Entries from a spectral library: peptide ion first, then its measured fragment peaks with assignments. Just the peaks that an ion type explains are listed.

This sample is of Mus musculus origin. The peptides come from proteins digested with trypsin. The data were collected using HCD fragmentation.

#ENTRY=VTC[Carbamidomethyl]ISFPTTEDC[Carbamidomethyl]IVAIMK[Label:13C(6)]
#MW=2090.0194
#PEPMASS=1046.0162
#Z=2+
Peak m/z | norm. int. (%) | label
104.05 | 12 | immonium M
120.08 | 38 | immonium F
133.04 | 39 | immonium C(cam)
135.12 | 17 | y1-H2O+
153.13 | 13 | y1+
173.13 | 9 | a2+
183.11 | 15 | b2-H2O+
201.12 | 30 | b2+
284.17 | 20 | y2+
316.17 | 20 | AIM internal
343.14 | 100 | b3-H2O+
361.15 | 47 | b3+
375.17 | 11 | TC[Carbamidomethyl]I internal
468.29 | 19 | y4+
543.26 | 9 | b5-H2O+
544.22 | 17 | PTTED internal
567.36 | 13 | y5+
1383.69 | 75 | y12+
1530.75 | 9 | y13+
1617.80 | 13 | y14+
Chance of being right: 0.99

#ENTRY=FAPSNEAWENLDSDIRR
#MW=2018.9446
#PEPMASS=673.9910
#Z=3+
Peak m/z | norm. int. (%) | label
102.06 | 4 | immonium E
120.08 | 100 | immonium F
157.10 | 21 | PS-CO internal
159.09 | 6 | immonium W
175.12 | 27 | y1+
185.09 | 18 | PS internal
191.12 | 48 | a2+
202.08 | 5 | SN internal
219.11 | 18 | b2+
222.66 | 12 | y3++
229.12 | 5 | LD internal
244.09 | 7 | NE internal
281.12 | 6 | PSN-H2O internal
299.13 | 8 | PSN internal
315.13 | 5 | NEA internal
323.69 | 16 | y5++
428.18 | 11 | PSNE internal
444.30 | 18 | y3+
494.76 | 9 | y8++
499.21 | 8 | PSNEA internal
559.28 | 9 | y9++
601.29 | 19 | y15+++
628.35 | 5 | y5-H2O+
646.36 | 15 | y5+
652.32 | 21 | y10++
687.84 | 28 | y11++
744.37 | 7 | y6-NH3+
752.36 | 14 | y12++
800.87 | 5 | y13-NH3++
801.37 | 6 | y13-NH3++ isotope
809.39 | 33 | y13++
843.89 | 7 | y14-H2O++
844.40 | 16 | y14-NH3++
852.90 | 72 | y14++
892.42 | 5 | y15-H2O++
892.91 | 9 | y15-NH3++
901.43 | 49 | y15++
971.49 | 4 | y8-NH3+
Chance of being right: 0.99